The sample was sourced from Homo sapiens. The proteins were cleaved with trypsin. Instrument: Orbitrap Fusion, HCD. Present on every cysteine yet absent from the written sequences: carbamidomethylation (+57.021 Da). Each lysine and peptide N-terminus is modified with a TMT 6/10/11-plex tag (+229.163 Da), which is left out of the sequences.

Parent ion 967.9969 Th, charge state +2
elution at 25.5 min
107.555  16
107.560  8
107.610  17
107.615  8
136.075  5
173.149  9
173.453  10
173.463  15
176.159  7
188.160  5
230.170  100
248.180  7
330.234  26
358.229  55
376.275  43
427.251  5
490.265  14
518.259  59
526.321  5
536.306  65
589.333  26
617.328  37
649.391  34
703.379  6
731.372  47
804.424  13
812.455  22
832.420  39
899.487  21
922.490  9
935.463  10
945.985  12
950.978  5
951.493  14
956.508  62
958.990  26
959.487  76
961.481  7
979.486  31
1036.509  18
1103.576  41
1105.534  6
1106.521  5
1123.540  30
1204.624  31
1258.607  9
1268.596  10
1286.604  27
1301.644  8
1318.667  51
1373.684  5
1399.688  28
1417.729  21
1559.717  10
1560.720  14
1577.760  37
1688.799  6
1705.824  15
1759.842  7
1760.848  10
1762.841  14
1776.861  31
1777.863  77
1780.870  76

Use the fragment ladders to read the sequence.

Since the precursor at m/z 967.9969 has charge 2+, its neutral mass is 1933.979 Da.

Beginning at water plus a proton (19.018), read the y ions from the C-terminus:
y1 376.275: +357.257 = K(+229.16)
y2 536.306: +160.031 = C(+57.02)
y3 649.391: +113.085 = L/I
y4 812.455: +163.064 = Y
y5 899.487: +87.032 = S
y6 956.508: +57.021 = G
y7 1103.576: +147.068 = F
y8 1204.624: +101.048 = T
y9 1318.667: +114.043 = N
y10 1417.729: +99.062 = V
y11 1577.760: +160.031 = C(+57.02)
Remaining mass between the last y ion and MH+: 357.23 = Q with the terminal +229.16

Reading from the N-terminal end, the b series starts at a proton (1.007):
b1 358.229: +357.222 = Q with the terminal +229.16
b2 518.259: +160.030 = C(+57.02)
b3 617.328: +99.069 = V
b4 731.372: +114.044 = N
b5 832.420: +101.048 = T
b6 979.486: +147.066 = F
b7 1036.509: +57.023 = G
b8 1123.540: +87.031 = S
b9 1286.604: +163.064 = Y
b10 1399.688: +113.084 = L/I
b11 1559.717: +160.029 = C(+57.02)
From the last b ion up to MH+ less water: 357.26 = K(+229.16)

The matching peptide is QCVNTFGSYICK; 1933.980 Da is its calculated mass. Note that the steps do not separate L from I.

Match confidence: 0.99
Peak annotations:
136.075 → imm(Y)
230.170 → tag ion
330.234 → a1+
358.229 → b1+
376.275 → y1+
490.265 → a2+
518.259 → b2+
536.306 → y2+
589.333 → a3+
617.328 → b3+
649.391 → y3+
703.379 → a4+
731.372 → b4+
804.424 → a5+
812.455 → y4+
832.420 → b5+
899.487 → y5+
951.493 → a6+
956.508 → y6+
958.990 → parent-H2O++
959.487 → parent-NH3++
961.481 → b6-H2O+
979.486 → b6+
1036.509 → b7+
1103.576 → y7+
1105.534 → b8-H2O+
1106.521 → b8-NH3+
1123.540 → b8+
1204.624 → y8+
1258.607 → a9+
1268.596 → b9-H2O+
1286.604 → b9+
1301.644 → y9-NH3+
1318.667 → y9+
1399.688 → b10+
1417.729 → y10+
1559.717 → b11+
1560.720 → b11+ M+1
1577.760 → y11+